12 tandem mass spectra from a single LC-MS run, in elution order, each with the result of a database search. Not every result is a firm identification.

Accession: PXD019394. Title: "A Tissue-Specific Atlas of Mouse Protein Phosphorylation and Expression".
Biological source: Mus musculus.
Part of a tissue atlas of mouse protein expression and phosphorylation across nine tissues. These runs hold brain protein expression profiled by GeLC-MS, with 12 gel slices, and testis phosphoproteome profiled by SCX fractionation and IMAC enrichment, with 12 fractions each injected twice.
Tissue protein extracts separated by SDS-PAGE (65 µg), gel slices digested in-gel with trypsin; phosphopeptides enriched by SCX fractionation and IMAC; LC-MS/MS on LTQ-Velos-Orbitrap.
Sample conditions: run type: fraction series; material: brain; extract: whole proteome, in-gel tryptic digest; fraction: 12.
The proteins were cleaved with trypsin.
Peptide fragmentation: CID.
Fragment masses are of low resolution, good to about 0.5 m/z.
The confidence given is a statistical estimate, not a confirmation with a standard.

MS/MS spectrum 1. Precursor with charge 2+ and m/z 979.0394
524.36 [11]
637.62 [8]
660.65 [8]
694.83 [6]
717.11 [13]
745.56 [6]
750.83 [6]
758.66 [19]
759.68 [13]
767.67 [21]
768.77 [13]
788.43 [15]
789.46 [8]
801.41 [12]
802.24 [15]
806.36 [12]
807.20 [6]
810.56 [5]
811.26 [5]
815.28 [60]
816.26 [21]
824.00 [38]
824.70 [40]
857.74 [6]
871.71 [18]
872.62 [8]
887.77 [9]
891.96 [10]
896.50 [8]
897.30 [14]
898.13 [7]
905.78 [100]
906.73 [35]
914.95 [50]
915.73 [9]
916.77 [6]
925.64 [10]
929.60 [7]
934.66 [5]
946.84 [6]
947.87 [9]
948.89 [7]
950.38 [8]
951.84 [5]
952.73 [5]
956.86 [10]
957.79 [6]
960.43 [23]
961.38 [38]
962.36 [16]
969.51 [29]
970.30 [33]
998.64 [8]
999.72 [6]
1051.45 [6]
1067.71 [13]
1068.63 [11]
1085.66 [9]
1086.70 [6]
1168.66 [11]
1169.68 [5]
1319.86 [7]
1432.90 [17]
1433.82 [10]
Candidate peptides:
- KNTSSNRPLSPHLTIYK selected as M+1 [almost certain]
Mods: none | Bond coverage: 8 of 16 | Residues the ladder does not order: N2-R7, P8-L9, P11-H12, Y16-K17
Labelled peaks: 524.36 = y4, 637.62 = y5, 660.65 = b12++, 717.11 = b13++, 767.67 = b14++, 788.43 = b7, 789.46 = b7 iso1, 824.00 = b15++, 871.71 = y7, 872.62 = y7 iso1, 905.78 = b16++ or y16-H2O++, 914.95 = y16++, 969.51 = p-H2O++, 998.64 = b9, 1067.71 = b10-H2O, 1085.66 = b10, 1086.70 = b10 iso1, 1168.66 = y10, 1169.68 = y10 iso1, 1319.86 = b12, 1432.90 = b13, 1433.82 = b13 iso1

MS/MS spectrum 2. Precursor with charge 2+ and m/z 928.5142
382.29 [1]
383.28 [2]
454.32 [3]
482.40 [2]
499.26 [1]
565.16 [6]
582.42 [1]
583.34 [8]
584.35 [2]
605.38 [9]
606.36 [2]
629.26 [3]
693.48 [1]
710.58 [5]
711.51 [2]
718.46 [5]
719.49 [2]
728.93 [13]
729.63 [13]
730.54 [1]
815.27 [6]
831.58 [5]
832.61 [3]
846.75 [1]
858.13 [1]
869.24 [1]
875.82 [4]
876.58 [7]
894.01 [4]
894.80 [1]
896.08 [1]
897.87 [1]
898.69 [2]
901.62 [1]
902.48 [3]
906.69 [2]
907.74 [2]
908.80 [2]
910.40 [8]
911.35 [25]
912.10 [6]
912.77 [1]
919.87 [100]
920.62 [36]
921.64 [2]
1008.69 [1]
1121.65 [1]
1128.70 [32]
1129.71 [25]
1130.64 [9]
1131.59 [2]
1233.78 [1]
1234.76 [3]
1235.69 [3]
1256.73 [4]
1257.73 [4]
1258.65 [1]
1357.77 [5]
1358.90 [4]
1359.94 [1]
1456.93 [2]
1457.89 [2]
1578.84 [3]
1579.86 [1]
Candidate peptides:
- QVGN[Deamidated]VTKPTVIISQEGGK [highly likely]
Mods: deamidation on N4 | Error: +4.7 ppm | Bond coverage: 7 of 17 | Residues the ladder does not order: Q1-N4, P8-V10, S13-K18
Labelled peaks: 382.29 = b4-H2O, 482.40 = b5-NH3, 583.34 = b6-NH3, 584.35 = b6-NH3 iso1, 605.38 = y6, 606.36 = y6 iso1, 710.58 = b7-H2O, 718.46 = y7, 719.49 = y7 iso1, 728.93 = y14++, 831.58 = y8, 832.61 = y8 iso1, 919.87 = p-H2O++, 1128.70 = y11, 1129.71 = y11 iso1, 1233.78 = b12-H2O, 1234.76 = b12-NH3, 1235.69 = b12-NH3 iso1, 1256.73 = y12, 1257.73 = y12 iso1, 1357.77 = y13, 1358.90 = y13 iso1, 1456.93 = y14, 1457.89 = y14 iso1, 1578.84 = b15-NH3, 1579.86 = b15-NH3 iso1

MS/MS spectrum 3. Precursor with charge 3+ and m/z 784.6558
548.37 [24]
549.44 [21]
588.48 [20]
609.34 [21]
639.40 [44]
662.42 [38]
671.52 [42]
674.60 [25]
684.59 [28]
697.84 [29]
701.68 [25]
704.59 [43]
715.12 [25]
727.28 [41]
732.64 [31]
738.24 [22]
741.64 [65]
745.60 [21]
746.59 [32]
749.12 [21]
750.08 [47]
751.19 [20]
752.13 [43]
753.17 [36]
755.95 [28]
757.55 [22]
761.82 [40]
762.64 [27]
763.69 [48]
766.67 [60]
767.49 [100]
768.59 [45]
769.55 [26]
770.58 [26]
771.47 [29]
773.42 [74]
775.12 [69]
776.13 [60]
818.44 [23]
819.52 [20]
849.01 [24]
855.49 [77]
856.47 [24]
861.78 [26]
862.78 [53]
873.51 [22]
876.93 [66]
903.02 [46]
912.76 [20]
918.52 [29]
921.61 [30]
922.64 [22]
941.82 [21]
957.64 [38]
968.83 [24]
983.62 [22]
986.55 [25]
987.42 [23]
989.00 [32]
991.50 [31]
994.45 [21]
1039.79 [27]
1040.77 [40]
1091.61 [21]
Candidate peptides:
- MTLSDPSEM[Oxidation]DELMSEEAYEK selected as M+1 [less likely]
- M[Oxidation]TLSDPSEMDELMSEEAYEK selected as M+1 [less likely]
- MTLSDPSEMDELM[Oxidation]SEEAYEK selected as M+1 [less likely]
The peaks do not settle the modification site.
Labelled peaks for the first candidate: 548.37 = b5, 639.40 = y5, 749.12 = b13++, 855.49 = y7, 856.47 = y7 iso1, 921.61 = b16++, 986.55 = y8

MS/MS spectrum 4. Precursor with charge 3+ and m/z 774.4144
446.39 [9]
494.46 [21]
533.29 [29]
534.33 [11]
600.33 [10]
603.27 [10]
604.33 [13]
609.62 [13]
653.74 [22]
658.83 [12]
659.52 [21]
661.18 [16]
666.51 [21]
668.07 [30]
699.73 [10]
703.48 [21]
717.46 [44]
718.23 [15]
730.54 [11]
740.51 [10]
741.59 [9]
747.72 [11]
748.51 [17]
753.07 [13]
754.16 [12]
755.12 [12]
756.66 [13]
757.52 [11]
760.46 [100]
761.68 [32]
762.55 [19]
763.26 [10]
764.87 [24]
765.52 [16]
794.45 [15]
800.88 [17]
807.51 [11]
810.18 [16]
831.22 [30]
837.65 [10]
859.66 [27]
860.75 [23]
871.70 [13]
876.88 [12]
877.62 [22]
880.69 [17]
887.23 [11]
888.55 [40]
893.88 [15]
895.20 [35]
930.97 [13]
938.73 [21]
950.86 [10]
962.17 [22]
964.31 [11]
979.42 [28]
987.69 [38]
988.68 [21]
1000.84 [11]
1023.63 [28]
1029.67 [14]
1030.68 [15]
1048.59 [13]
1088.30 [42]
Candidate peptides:
- EGVLYVGSK[Carbamidomethyl]TSGVVQGVASVAEK [about even]
- E[Carbamidomethyl]GVLYVGSKTSGVVQGVASVAEK [less likely]
The peaks do not settle the modification site.
Labelled peaks for the first candidate: 446.39 = y4, 533.29 = y5, 534.33 = y5 iso1, 604.33 = y6, 666.51 = y14++, 668.07 = b13++, 703.48 = y7, 717.46 = b14++, 760.46 = y8, 810.18 = b16++, 831.22 = y17++, 859.66 = b17++, 880.69 = y18++, 888.55 = y9, 895.20 = b18++, 938.73 = b19++, 962.17 = y19++, 987.69 = y10, 988.68 = y10 iso1, 1023.63 = b21++, 1088.30 = b22++

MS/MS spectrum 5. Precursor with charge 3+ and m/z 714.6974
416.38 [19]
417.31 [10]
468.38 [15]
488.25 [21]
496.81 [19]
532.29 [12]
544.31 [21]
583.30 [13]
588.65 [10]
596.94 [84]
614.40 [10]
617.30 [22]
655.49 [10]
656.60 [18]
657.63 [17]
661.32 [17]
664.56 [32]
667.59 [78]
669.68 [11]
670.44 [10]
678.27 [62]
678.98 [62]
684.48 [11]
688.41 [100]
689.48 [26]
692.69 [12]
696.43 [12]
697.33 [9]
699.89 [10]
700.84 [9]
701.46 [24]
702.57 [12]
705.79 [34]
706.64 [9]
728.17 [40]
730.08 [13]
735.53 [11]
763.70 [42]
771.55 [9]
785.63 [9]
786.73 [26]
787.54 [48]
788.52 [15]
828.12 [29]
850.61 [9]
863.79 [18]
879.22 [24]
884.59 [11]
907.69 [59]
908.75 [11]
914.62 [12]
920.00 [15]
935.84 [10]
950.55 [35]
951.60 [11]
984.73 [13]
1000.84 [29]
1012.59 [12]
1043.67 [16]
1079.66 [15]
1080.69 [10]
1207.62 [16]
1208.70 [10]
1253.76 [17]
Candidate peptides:
- AAWGK[Carbamidomethyl]IGGHGAEYVAEALER [about even]
- [Carbamidomethyl]-AAWGKIGGHGAEYVAEALER [less likely]
- AAWGKIGGH[Carbamidomethyl]GAEYVAEALER [less likely]
The peaks do not settle the modification site.
Labelled peaks for the first candidate: 468.38 = b9++ or y13+++, 488.25 = y4, 496.81 = b10++, 532.29 = b11++, 596.94 = b12++, 617.30 = y5, 667.59 = y18+++, 678.27 = b13++, 684.48 = b6, 688.41 = y6, 689.48 = y6 iso1, 701.46 = y13++, 728.17 = b14++, 730.08 = y14++, 763.70 = b15++, 786.73 = y15++, 787.54 = y7, 788.52 = y7 iso1, 828.12 = b16++, 863.79 = b17++, 879.22 = y16++, 907.69 = y17++, 920.00 = b18++, 950.55 = y8, 951.60 = y8 iso1, 984.73 = b19++, 1000.84 = y18++, 1079.66 = y9, 1080.69 = y9 iso1, 1207.62 = y11, 1208.70 = y11 iso1

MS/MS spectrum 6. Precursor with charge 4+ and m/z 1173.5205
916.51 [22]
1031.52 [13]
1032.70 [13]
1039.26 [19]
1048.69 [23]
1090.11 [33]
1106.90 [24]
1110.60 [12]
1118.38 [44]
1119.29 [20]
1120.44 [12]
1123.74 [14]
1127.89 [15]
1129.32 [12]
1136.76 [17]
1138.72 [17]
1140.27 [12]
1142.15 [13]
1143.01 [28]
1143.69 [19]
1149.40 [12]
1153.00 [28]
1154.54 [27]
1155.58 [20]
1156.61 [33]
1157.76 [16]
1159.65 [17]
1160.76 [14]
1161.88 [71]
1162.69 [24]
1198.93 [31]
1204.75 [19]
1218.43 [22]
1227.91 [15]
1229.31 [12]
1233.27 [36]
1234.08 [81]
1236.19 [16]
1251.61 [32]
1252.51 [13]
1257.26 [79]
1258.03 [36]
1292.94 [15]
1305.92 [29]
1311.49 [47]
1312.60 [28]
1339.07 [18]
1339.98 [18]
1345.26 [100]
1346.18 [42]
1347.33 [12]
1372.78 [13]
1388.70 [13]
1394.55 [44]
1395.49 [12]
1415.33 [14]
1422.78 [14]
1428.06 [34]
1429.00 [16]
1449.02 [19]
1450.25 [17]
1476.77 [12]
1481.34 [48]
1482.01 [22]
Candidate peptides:
- FTC[Carbamidomethyl]TFTYASQGGTNEQWQM[Oxidation]SLGTSEDSQHFTC[Carbamidomethyl]TIWRPQGK selected as M+2 [less likely]
- FTC[Carbamidomethyl]TFTYASQGGTNEQWQM[Oxidation]SLGTSEDSQHFTC[Carbamidomethyl]TIWRPQ[Deamidated]GK selected as M+1 [less likely]
- FTC[Carbamidomethyl]TFTYASQGGTNEQWQM[Oxidation]SLGTSEDSQ[Deamidated]HFTC[Carbamidomethyl]TIWRPQGK selected as M+1 [less likely]
The 1 Da shift has two readings: isotope or deamidation.
Labelled peaks for the first candidate: 1090.11 = y27+++, 1161.88 = y30+++, 1233.27 = y32+++, 1311.49 = y34+++, 1345.26 = y35+++, 1415.33 = b25++, 1481.34 = y38+++

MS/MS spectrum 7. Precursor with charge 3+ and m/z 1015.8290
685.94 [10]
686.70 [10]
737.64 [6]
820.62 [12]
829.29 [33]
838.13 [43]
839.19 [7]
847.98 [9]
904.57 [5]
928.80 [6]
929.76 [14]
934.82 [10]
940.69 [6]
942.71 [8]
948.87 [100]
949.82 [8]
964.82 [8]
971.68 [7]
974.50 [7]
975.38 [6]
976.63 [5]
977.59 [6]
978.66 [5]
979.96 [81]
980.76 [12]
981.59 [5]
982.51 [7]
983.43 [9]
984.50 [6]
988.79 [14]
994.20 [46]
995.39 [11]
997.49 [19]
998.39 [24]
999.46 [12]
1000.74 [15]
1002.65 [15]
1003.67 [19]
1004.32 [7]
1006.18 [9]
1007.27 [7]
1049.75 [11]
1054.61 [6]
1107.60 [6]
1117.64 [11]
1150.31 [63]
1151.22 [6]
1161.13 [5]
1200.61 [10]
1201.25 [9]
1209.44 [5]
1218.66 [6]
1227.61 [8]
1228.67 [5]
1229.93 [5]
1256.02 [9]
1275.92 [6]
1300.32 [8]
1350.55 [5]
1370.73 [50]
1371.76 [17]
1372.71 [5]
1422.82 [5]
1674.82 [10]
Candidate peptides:
- NSPM[Oxidation]AQTPPC[Carbamidomethyl]HLPNIPGVTSPGALIEDSK selected as M+1 [more likely than not]
Labelled peaks: 685.94 = y14++, 829.29 = b15-H2O++ or b15-NH3++, 838.13 = b15++, 847.98 = y17++, 904.57 = y18++, 929.76 = y9, 948.87 = y27+++, 964.82 = b18++ or y19-NH3++, 1006.18 = b19-H2O++, 1049.75 = b20-H2O++, 1117.64 = y11, 1150.31 = y22++, 1200.61 = y23++, 1218.66 = b24-H2O++, 1227.61 = b24++, 1300.32 = y25++, 1350.55 = b12, 1370.73 = y14, 1371.76 = y14 iso1, 1674.82 = b15

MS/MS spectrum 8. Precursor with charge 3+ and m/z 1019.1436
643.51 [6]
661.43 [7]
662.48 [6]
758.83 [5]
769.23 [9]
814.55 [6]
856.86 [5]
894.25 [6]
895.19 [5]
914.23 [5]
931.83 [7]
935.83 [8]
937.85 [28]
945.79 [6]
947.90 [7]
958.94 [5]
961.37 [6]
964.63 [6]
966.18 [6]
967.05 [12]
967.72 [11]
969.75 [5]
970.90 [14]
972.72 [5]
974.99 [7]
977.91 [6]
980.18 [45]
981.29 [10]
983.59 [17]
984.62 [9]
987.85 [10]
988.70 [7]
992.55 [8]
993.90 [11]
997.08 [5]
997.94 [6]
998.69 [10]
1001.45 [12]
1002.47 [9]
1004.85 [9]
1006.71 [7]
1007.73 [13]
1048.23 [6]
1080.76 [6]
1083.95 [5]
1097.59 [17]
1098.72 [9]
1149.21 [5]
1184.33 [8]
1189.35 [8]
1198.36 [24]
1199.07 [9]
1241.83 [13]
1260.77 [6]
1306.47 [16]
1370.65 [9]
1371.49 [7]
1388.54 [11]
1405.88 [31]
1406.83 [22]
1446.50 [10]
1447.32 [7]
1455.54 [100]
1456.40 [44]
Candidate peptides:
- IEPFSSPPELPDVMKPQDSGGSAN[Deamidated]EQAVQ [more likely than not]
- IEPFSSPPELPDVMKPQ[Deamidated]DSGGSANEQAVQ [less likely]
- IEPFSSPPELPDVMKPQDSGGSANEQ[Deamidated]AVQ [less likely]
The peaks do not settle the modification site.
Labelled peaks for the first candidate: 661.43 = b6, 758.83 = y15++, 961.37 = y10, 980.18 = y19++, 1004.85 = b18++, 1097.59 = b10, 1098.72 = b10 iso1, 1184.33 = b23++, 1198.36 = y23++, 1241.83 = y24++ or b24++, 1306.47 = b25++, 1388.54 = y14, 1405.88 = b27++, 1455.54 = b28++

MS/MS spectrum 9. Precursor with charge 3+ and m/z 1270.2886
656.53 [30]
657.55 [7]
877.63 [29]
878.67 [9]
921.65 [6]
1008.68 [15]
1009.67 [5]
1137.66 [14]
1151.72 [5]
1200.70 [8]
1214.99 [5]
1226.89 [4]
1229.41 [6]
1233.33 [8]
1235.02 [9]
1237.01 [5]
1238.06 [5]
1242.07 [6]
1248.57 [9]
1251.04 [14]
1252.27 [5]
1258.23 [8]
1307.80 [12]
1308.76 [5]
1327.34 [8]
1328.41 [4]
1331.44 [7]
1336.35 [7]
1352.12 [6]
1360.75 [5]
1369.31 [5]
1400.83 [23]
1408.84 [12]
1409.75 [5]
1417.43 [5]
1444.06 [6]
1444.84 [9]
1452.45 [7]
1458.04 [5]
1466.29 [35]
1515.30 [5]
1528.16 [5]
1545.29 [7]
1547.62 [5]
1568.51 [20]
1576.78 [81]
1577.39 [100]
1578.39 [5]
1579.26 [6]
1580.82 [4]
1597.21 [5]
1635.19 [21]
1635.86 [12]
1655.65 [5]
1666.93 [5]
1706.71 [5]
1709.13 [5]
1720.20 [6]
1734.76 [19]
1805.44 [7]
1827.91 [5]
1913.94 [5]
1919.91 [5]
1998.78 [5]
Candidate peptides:
- KAEEVVPPAM[Oxidation]YQFSQYVC[Carbamidomethyl]QQTGLEMPQLPTPPK selected as M+1 [highly likely]
Mods: oxidation on M10 and carbamidomethylation on C18 | Bond coverage: 10 of 32 | Residues the ladder does not order: K1-V6, P7-A9, M10-F13, S14-Q20, G22-L23, P26-L28, P29-T30, P31-K33
Labelled peaks: 656.53 = b6, 657.55 = b6 iso1, 877.63 = y8, 878.67 = y8 iso1, 921.65 = b9, 1008.68 = y9, 1009.67 = y9 iso1, 1137.66 = y10, 1151.72 = y20++, 1200.70 = b20++, 1251.04 = b21++, 1307.80 = y12, 1308.76 = y12 iso1, 1327.34 = b23-H2O++, 1336.35 = b23++, 1400.83 = b24++, 1408.84 = y13, 1409.75 = y13 iso1, 1466.29 = b25++, 1576.78 = y27++, 1635.19 = b28++, 1666.93 = y29-H2O++, 1734.76 = b30++

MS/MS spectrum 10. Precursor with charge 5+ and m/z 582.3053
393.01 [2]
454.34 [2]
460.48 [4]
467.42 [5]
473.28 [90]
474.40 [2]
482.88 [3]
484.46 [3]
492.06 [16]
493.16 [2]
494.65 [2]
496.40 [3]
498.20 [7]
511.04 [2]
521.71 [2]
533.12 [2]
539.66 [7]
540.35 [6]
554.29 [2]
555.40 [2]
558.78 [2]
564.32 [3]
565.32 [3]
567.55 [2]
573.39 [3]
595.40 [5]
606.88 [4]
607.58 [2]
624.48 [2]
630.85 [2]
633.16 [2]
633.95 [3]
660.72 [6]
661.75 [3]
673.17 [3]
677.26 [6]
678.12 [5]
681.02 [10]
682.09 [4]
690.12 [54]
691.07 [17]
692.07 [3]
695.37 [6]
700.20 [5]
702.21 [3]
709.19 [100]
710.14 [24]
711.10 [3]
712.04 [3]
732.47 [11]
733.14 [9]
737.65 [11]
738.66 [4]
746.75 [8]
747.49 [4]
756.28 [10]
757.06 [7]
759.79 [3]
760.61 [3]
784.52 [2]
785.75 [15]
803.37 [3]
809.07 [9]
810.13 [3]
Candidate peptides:
- IADALASAAGH[Carbamidomethyl]LDDLPGALSALSDLHAHK [less likely]
- IADALASAAGHLDD[Carbamidomethyl]LPGALSALSDLHAHK [less likely]
- IADALASAAGHLD[Carbamidomethyl]DLPGALSALSDLHAHK [less likely]
The peaks do not settle the modification site.
Labelled peaks for the first candidate: 473.28 = y14+++, 492.06 = y4, 493.16 = y4 iso1, 555.40 = b6, 681.02 = b14-H2O++, 690.12 = b14++, 709.19 = y14++, 732.47 = y21+++, 737.65 = b15-H2O++, 746.75 = b15++, 784.52 = b9, 809.07 = y24+++

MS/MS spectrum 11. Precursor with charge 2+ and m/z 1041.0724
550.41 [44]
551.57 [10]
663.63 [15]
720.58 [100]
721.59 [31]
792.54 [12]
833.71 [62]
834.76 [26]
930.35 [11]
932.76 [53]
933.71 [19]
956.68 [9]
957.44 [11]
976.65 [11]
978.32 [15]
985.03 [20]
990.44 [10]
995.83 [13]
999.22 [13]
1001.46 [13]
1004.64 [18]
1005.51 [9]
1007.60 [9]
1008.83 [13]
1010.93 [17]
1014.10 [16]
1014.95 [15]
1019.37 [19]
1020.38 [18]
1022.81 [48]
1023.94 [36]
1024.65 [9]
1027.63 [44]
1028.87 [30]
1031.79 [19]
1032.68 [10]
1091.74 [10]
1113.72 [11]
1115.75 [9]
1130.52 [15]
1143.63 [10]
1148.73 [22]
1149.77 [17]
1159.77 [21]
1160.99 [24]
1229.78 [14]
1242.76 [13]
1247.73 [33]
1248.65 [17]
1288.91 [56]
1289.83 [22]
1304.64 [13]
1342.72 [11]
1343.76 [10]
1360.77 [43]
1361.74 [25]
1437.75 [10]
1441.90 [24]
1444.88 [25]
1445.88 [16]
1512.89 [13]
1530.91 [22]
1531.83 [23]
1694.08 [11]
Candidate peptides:
- VFSSSQGVEQVVLGLYIVR selected as M+1 [highly likely]
Mods: none | Bond coverage: 9 of 18 | Residues the ladder does not order: V1-Q6, G7-V8, Q10-V11, I17-R19
Labelled peaks: 550.41 = y4, 551.57 = y4 iso1, 663.63 = y5, 720.58 = y6, 721.59 = y6 iso1, 792.54 = b8, 833.71 = y7, 834.76 = y7 iso1, 932.76 = y8, 933.71 = y8 iso1, 1148.73 = b11, 1149.77 = b11 iso1, 1159.77 = y10, 1229.78 = b12-H2O, 1247.73 = b12, 1248.65 = b12 iso1, 1288.91 = y11, 1289.83 = y11 iso1, 1342.72 = b13-H2O, 1360.77 = b13, 1361.74 = b13 iso1, 1444.88 = y13, 1445.88 = y13 iso1, 1512.89 = b15-H2O, 1530.91 = b15, 1531.83 = b15 iso1, 1694.08 = b16

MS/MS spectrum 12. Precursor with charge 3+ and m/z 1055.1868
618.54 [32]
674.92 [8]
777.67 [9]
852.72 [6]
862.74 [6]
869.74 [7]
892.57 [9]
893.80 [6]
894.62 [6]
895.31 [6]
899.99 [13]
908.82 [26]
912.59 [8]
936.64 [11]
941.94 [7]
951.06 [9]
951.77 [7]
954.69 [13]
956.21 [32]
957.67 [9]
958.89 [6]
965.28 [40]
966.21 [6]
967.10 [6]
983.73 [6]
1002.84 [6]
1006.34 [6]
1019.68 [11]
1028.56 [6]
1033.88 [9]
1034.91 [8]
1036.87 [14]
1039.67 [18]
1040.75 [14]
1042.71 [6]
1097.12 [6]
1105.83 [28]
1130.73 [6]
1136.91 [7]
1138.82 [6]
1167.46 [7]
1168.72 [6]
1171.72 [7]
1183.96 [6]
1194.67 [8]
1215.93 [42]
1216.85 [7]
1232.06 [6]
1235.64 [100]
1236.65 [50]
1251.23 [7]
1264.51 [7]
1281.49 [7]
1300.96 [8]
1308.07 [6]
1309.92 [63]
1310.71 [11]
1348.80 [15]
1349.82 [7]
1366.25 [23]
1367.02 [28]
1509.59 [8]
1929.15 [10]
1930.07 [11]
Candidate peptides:
- FDGILGMGYPHISVN[Deamidated]NVLPVFDNLM[Oxidation]QQK [about even]
- FDGILGMGYPHISVNN[Deamidated]VLPVFDNLM[Oxidation]QQK [about even]
The peaks do not settle the modification site.
Labelled peaks for the first candidate: 618.54 = y10++, 674.92 = y11++, 777.67 = y6, 892.57 = y7, 908.82 = b17++, 936.64 = b9-H2O, 954.69 = b9, 956.21 = b18-H2O++, 965.28 = b18++, 1006.34 = y27+++, 1039.67 = y8, 1040.75 = y8 iso1, 1105.83 = y19++, 1136.91 = b21++, 1138.82 = y9, 1215.93 = y21++, 1235.64 = y10, 1236.65 = y10 iso1, 1251.23 = b23++, 1281.49 = y22++, 1300.96 = y23-H2O++, 1308.07 = b24++, 1309.92 = y23++, 1348.80 = y11, 1349.82 = y11 iso1, 1366.25 = y24++, 1509.59 = b27++, 1929.15 = b18, 1930.07 = b18 iso1